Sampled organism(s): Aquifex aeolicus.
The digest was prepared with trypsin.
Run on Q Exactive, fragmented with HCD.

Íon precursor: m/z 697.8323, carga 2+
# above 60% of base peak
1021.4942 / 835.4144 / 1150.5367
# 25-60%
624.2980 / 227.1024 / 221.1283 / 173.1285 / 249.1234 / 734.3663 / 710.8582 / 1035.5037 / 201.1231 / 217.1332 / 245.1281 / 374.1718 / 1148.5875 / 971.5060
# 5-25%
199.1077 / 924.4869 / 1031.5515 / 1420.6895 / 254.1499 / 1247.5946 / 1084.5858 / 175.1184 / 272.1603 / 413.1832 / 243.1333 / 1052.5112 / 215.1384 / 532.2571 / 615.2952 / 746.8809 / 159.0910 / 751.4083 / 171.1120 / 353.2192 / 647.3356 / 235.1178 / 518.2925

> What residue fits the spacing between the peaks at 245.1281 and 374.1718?
The gap equals 129.0437 and corresponds to glutamate (E), which has a residue mass of 129.0426.

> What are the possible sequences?
  FPEWTSEELTR, 0.99

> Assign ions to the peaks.
mz,ion
159.0910,Imm-W
175.1184,y1+
199.1077,internal-PE-CO
215.1384,internal-LT
217.1332,a2+
227.1024,internal-PE
243.1333,internal-EL
245.1281,b2+
374.1718,b3+
413.1832,internal-PEW
518.2925,y4+
615.2952,y10-H2O++
624.2980,y10++
647.3356,y5+
734.3663,y6+
835.4144,y7+
1021.4942,y8+
1150.5367,y9+
1247.5946,y10+

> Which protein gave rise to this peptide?
Reverse gyrase 2 (rgy2, O67226), residues 1111 to 1121.

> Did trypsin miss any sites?
None.

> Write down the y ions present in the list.
y1, y4, y5, y6, y7, y8, y9 and y10.